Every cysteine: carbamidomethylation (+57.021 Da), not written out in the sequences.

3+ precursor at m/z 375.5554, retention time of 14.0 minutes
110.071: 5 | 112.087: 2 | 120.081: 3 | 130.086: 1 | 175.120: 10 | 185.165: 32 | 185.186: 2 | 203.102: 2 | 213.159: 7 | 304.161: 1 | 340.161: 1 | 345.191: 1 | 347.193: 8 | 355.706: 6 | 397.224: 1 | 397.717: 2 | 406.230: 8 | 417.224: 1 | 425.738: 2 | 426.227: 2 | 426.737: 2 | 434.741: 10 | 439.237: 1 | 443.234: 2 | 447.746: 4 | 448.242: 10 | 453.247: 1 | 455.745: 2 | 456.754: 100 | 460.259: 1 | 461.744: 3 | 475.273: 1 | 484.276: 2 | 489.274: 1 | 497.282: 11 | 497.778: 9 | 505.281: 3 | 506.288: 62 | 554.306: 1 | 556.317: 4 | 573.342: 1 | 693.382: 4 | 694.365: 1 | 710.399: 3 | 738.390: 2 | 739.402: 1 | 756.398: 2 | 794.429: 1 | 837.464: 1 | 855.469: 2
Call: IVTTHIRER
Estimated probability: 99%
Modified residues: none; Theoretical neutral mass: 1123.6462 Da; Bonds covered: 8 of 8; Observed mass: 1123.644 Da
Peak labels:
110.071 imm(H)
112.087 imm(R-NH3)
175.120 y1
185.165 a2
203.102 internal TT
213.159 b2
304.161 y2
340.161 internal TTH
347.193 y5-NH3^2
355.706 y5^2
397.224 y6-H2O^2
397.717 y6-NH3^2
406.230 y6^2
443.234 y3-NH3
447.746 y7-H2O^2
448.242 y7-NH3^2
453.247 internal TTHI
456.754 y7^2
460.259 y3
497.282 y8-H2O^2
497.778 y8-NH3^2
506.288 y8^2
556.317 y4-NH3
573.342 y4
693.382 y5-NH3
710.399 y5
794.429 y6-NH3

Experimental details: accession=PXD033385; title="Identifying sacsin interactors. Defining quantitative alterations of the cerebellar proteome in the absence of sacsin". Species in the dataset: Homo sapiens and Mus musculus. The proteins were cleaved with trypsin. Peptide fragmentation: HCD.